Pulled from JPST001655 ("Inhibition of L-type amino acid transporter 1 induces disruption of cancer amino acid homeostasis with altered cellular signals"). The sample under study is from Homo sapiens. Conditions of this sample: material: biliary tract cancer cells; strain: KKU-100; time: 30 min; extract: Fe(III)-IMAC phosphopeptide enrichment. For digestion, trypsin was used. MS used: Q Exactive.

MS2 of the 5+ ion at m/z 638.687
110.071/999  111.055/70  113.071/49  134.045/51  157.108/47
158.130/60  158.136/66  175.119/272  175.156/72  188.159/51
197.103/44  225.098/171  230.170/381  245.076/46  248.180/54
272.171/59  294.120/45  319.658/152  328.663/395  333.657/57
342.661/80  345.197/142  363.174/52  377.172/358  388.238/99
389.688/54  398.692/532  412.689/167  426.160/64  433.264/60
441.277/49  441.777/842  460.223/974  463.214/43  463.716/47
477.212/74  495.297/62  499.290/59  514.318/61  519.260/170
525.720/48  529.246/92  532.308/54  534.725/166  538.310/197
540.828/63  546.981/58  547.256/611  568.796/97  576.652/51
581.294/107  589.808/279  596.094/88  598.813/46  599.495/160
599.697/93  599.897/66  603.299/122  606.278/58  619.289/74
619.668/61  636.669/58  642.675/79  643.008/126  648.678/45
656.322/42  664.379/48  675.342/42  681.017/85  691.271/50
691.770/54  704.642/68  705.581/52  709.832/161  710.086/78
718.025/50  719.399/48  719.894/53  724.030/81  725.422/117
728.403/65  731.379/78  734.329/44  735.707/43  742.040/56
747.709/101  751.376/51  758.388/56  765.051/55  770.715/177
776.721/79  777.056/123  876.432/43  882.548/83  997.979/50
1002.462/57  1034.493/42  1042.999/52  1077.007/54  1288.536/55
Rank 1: [TMT6plex]-DDSHS[Phospho]AEDS[Phospho]EDEK[TMT6plex]EDHK[TMT6plex]NVR (confidence 95%)
Mods: a TMT 6/10/11-plex tag on the N-terminus, phosphorylation on S5, phosphorylation on S9, a TMT 6/10/11-plex tag on K13 and a TMT 6/10/11-plex tag on K17
Molecular formula: C115[13C]12H202N33[15N]3O55P2
Monoisotopic mass: 3188.3905 Da
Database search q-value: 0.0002
Protein: Nuclear ubiquitous casein and cyclin-dependent kinase substrate 1 (NUCKS1, Q9H1E3)
Location: 71-90
Taxon: Homo sapiens
Measured neutral mass: 3188.399 Da
Ion assignments: imm H at 110.071; y1-H2O at 157.108; y1 at 175.119; internal SH-CO at 197.103; internal SH at 225.098; tag ion at 230.170; internal ED at 245.076; b4-H2O^2 at 333.657; b4^2 at 342.661; b1 at 345.197; b5-H3PO4^2 at 377.172; b6-H3PO4^2 at 412.689; b5^2 at 426.160; y5-NH3^2 at 433.264; y5^2 at 441.777; b2 at 460.223; b7-H3PO4^2 at 477.212; y8^3 at 495.297; y6^2 at 499.290; a3 at 519.260; b3-H2O at 529.246; b8-H3PO4^2 at 534.725; y9^3 at 538.310; b3 at 547.256; y10^3 at 576.652; y11^3 at 619.668; internal EDEK[TMT6plex] at 731.379; y5 at 882.548